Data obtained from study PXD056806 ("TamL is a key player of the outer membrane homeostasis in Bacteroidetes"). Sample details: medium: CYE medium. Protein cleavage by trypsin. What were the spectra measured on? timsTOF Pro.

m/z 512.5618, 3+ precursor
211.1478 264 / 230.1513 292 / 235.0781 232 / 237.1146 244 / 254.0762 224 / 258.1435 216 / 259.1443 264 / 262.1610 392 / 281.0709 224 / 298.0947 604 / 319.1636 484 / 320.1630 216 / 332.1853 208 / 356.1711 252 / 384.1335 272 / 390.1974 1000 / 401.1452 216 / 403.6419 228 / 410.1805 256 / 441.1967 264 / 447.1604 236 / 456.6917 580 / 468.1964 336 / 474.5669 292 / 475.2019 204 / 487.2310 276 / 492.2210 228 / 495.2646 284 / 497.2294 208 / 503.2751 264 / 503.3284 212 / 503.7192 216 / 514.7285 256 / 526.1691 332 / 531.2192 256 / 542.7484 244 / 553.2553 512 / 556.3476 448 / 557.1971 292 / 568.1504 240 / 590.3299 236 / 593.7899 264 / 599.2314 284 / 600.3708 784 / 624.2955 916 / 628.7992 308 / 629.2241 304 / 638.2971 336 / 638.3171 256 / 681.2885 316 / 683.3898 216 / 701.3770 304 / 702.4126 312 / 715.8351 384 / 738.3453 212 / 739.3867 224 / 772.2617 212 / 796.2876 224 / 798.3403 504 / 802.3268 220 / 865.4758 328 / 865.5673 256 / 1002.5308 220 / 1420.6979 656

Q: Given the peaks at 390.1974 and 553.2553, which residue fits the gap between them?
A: The peaks are 163.0579 apart, matching tyrosine (Y) with residue mass 163.0633.

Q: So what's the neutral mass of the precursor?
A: M = (m/z − 1.00728) × 3 = 1534.664 Da.

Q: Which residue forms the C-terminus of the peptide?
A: Lysine, i.e. K.

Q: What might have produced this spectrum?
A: GIC[+57.0215]HMQANAYAN[+0.9840]GK, 95%

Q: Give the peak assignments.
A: {"319.1636": "y_3", "390.1974": "y_4", "553.2553": "y_5", "624.2955": "y_6", "738.3453": "y_7", "468.1964": "b_4", "599.2314": "b_5", "798.3403": "b_7", "456.6917": "b_8^2", "492.2210": "b_9^2", "557.1971": "C[+57.0215]HMQ internal"}

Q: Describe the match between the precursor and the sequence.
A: Theoretical m/z = 512.5625, thus error = -1.4 ppm.

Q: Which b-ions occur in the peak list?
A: b4, b5, b7, b8 and b9.